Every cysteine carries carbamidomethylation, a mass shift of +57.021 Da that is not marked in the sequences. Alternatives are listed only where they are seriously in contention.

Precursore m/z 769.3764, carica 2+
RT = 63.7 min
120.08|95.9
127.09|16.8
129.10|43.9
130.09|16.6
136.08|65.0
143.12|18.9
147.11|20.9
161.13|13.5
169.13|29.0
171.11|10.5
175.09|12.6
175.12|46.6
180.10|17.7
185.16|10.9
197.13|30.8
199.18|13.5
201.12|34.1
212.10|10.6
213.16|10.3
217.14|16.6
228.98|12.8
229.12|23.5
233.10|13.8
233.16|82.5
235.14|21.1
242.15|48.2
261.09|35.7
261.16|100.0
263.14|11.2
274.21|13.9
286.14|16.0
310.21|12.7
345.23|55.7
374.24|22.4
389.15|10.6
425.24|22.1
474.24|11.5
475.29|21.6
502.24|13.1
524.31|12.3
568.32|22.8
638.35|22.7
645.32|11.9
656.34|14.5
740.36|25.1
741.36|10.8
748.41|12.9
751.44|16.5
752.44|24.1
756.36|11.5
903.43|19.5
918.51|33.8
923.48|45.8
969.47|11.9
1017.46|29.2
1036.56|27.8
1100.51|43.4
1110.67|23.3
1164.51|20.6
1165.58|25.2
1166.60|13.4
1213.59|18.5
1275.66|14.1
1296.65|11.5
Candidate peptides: no reliable match
Neutral mass: 1536.738 Da

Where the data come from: The sample: organism: Metallosphaera javensis; material: whole cells; treatment: none (host monoculture). Protein digestion was performed with trypsin. Acquisition details: instrument Orbitrap Exploris 480, fragmentation HCD.